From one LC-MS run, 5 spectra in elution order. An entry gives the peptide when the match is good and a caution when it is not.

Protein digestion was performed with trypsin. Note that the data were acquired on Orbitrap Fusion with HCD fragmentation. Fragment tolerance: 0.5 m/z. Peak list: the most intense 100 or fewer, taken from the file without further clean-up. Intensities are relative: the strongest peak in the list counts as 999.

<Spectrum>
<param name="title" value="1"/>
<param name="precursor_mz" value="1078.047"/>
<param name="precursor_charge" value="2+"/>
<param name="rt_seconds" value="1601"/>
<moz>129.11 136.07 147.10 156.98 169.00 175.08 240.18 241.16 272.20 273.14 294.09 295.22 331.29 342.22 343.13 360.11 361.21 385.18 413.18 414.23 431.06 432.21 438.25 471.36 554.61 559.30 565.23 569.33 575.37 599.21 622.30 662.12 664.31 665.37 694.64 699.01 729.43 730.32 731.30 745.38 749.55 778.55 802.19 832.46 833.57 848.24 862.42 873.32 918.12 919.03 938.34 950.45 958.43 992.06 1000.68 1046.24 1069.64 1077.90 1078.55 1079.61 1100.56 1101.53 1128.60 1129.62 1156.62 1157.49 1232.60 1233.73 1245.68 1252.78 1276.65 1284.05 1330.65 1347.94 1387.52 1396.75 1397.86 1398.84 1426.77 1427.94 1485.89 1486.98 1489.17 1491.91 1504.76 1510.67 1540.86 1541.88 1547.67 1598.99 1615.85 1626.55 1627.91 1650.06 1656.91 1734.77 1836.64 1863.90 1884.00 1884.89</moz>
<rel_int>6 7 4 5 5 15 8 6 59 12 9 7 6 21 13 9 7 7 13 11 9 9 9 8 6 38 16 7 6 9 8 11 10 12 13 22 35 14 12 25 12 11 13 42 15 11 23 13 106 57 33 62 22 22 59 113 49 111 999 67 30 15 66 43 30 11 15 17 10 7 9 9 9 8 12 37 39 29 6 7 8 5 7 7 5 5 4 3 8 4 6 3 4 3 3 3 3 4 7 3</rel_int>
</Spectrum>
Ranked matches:
* RN[Deamidated]GHVVIAGDGQATLGNTVM[Oxidation]K	high
Explained intensity: 11%
Precursor neutral mass: 2154.079 Da
Marked peaks: y1 147.10; b2 272.20; y2 294.09; a4 438.25; b5 565.23; b6 664.31; y6 665.37; a7 749.55; y7 778.55; b8 848.24; y8-NH3 862.42; y9 950.45; y12-H2O 1232.60; y12-NH3 1233.73; b13 1276.65; y15 1491.91; b16 1547.67; y19 1884.00; y19 13C 1884.89

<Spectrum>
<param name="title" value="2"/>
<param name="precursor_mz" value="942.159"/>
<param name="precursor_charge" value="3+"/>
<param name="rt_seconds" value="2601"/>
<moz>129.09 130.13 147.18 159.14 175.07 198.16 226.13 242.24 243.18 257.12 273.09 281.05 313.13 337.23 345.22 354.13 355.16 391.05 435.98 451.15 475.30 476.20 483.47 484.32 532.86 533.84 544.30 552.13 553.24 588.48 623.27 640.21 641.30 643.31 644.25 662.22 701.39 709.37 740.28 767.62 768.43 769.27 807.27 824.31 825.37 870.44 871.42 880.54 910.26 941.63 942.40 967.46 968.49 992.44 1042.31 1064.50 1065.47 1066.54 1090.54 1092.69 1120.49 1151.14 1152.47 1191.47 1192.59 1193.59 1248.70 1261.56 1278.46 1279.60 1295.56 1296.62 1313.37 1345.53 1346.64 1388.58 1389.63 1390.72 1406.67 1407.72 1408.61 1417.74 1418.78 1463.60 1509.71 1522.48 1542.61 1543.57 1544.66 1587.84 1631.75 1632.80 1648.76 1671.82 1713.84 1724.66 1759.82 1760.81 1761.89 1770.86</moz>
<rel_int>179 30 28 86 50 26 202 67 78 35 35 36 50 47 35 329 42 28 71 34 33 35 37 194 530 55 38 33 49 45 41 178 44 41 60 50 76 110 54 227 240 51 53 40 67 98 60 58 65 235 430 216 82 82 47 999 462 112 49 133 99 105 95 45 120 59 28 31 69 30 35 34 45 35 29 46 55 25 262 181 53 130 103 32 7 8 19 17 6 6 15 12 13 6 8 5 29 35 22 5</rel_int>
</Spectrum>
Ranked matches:
* MLK[Carbamyl]PQPPQQTSQPQQPPPTQQAVAR	low
* [Carbamyl]-MLKPQPPQQTSQPQQPPPTQQAVAR	very low
Same sequence; the site is what is uncertain.
Precursor neutral mass: 2823.455 Da
Marked peaks, taking the likeliest candidate: y1 175.07; b4 2+ 257.12; y3 345.22; y9 2+ 484.32; y10 2+ 532.86; y5 544.30; b5-H2O 623.27; b11 2+ 640.21; y13 2+ 709.37; y8 870.44; y8 13C 871.42; y9 967.46; y9 13C 968.49; y10 1064.50; y10 13C 1065.47; y20 2+ 1092.69; y11 or b10 1192.59; b11-H2O 1261.56; b12-H2O 1389.63; b12-H2O 13C 1390.72; y13 1417.74; y13 13C 1418.78; b15 1760.81; b15 13C 1761.89

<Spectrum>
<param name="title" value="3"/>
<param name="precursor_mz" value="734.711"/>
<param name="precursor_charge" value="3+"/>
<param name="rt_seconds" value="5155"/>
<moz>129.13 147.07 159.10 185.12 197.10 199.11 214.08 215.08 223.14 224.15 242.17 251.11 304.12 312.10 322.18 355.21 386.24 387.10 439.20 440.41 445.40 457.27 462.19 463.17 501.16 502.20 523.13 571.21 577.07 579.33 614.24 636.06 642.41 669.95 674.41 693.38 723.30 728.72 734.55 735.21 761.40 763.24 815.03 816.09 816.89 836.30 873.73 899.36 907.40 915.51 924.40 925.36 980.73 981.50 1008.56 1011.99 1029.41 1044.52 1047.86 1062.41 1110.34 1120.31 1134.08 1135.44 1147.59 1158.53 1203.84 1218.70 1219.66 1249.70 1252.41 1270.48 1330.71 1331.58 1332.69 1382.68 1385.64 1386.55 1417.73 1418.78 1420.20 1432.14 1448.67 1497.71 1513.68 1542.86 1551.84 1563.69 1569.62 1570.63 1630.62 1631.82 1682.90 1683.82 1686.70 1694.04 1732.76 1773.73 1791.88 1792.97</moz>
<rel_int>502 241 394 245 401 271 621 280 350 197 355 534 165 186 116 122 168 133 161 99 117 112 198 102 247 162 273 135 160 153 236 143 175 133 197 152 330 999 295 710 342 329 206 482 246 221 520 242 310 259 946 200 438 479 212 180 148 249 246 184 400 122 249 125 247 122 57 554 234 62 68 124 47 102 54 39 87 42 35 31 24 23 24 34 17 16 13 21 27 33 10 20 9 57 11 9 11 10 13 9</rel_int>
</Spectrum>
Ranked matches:
* QLLTDNMDILHAMKDALMK isolated at M+1	low
* QLLTDN[Deamidated]MDILHAMKDALMK	low
The extra dalton could be deamidation or an isotope peak.
Precursor neutral mass: 2201.111 Da (M+1 peak)
Marked peaks, taking the likeliest candidate: y1-H2O 129.13; y1 147.07; a2 214.08; b2 242.17; b3 355.21; b4-NH3 439.20; y4 462.19; y9 2+ or b9 2+ 523.13; b5 571.21; y5 577.07; y10 2+ or b10 2+ 579.33; y11 2+ 636.06; b12-H2O 2+ 674.41; y12 2+ 693.38; p-H2O 3+ 728.72; y14 2+ 816.09; y7 836.30; y15 2+ 873.73; y8 907.40; y16 2+ 924.40; y17 2+ 980.73; y9 or b9 1044.52; y11 1270.48; y12 1385.64; y12 13C 1386.55; y14 1630.62

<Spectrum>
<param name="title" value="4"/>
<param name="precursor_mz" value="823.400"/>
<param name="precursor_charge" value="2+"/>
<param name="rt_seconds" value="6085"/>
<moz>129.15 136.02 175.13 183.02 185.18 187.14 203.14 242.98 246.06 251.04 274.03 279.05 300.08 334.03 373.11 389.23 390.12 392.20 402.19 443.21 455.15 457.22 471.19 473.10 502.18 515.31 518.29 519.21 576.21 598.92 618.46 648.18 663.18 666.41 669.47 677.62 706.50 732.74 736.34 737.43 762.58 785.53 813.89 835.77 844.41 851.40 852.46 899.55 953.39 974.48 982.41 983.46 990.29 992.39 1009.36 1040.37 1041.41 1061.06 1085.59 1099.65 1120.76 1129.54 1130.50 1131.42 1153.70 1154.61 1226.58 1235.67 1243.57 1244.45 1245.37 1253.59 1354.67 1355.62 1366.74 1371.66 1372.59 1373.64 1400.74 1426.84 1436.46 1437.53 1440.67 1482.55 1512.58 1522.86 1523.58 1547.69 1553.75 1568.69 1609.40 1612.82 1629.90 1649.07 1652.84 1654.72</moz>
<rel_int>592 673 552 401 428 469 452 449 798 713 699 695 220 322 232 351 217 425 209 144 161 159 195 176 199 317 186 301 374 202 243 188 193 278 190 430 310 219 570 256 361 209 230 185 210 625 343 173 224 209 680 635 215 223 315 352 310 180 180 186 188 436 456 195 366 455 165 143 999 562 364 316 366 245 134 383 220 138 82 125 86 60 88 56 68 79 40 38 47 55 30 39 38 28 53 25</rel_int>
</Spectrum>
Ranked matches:
* SWQNFMDSFITIR isolated at M+1	very high
Explained intensity: 31%
Precursor neutral mass: 1644.785 Da (M+1 peak)
Marked peaks: y1 175.13; a2 246.06; b2 274.03; y3 389.23; b3 402.19; y4 502.18; b5 663.18; y6 736.34; y6 13C 737.43; p-H2O 2+ 813.89; y7 851.40; y7 13C 852.46; y8 982.41; y9 1129.54; y10-NH3 1226.58; y10 1243.57; y10 13C 1244.45; y11 1371.66; y11 13C 1372.59

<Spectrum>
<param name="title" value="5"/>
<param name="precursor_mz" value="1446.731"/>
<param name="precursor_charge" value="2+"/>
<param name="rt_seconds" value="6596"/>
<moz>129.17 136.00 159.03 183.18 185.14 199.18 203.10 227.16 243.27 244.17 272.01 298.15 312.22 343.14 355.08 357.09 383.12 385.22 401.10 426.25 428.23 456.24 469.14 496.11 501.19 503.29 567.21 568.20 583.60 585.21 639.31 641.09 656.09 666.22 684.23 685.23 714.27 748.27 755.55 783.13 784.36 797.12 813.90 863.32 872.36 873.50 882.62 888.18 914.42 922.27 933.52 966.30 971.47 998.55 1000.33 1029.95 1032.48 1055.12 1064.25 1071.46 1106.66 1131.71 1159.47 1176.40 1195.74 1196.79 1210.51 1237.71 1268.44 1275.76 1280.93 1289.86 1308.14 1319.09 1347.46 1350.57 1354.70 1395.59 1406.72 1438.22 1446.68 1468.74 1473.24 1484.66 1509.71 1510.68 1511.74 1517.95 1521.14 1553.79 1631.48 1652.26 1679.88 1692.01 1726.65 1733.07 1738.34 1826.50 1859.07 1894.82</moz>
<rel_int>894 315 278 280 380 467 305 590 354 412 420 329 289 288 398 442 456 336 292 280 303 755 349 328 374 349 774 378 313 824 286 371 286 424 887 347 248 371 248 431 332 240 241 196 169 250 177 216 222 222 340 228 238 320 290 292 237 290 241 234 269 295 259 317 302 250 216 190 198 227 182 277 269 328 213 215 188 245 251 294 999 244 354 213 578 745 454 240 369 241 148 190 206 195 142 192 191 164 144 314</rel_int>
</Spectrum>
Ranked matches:
* EVGDLAVVNTPAGEASWYVNAIEYVKP isolated at M+1	very high
Explained intensity: 33%
Precursor neutral mass: 2891.447 Da (M+1 peak)
Marked peaks: imm Y 136.00; imm W 159.03; y2 244.17; y3 343.14; b4-H2O 383.12; b4 401.10; b5-H2O 496.11; b6-H2O 567.21; b6-H2O 13C 568.20; b6 585.21; b7-H2O 666.22; b7 684.23; b7 13C 685.23; y6 748.27; b8 783.13; y15 2+ 863.32; y8 933.52; b10 998.55; y9 1032.48; y19 2+ 1055.12; y10 1195.74; y10 13C 1196.79; a15 1395.59; b15-NH3 1406.72; y12 1468.74; b16 1510.68; b16 13C 1511.74